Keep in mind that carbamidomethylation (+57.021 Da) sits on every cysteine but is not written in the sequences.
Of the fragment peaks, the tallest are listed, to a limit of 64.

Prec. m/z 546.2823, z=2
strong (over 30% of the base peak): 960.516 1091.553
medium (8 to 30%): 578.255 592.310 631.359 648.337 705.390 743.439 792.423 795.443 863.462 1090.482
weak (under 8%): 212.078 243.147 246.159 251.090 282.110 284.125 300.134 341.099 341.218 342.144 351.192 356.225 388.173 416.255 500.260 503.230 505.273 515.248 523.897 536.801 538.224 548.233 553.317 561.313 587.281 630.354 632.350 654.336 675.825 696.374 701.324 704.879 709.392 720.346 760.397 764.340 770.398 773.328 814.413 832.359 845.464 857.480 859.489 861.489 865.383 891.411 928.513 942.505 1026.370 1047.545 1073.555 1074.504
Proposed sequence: MPASLSGGMIK 99%
Bonds covered: 8 of 10
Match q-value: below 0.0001
From protein: ABC transporter related (Amuc_0160, B2ULW0)
Protein positions: 137-147
Residues whose order the peaks leave open: I10-K11
Assignments:
b3 300.134
b5 500.260
y5 505.273
b6 587.281
y6 592.310
b8 701.324
y7 705.390
y8 792.423
b9 832.359
y9-H2O 845.464
y9 863.462
y10-H2O 942.505
y10 960.516
p 1091.553

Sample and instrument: Species of origin: Akkermansia muciniphila ATCC BAA-835. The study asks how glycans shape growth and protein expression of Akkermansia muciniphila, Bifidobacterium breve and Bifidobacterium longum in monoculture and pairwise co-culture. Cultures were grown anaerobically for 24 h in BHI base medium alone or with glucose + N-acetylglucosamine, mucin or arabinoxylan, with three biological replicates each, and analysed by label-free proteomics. Conditions of this sample: strain: ATCC BAA-835; treatment: monoculture; medium: BHI base medium; material: cell pellet; time: 24 h. Protease for the digest: trypsin. The peptides were measured on timsTOF Pro.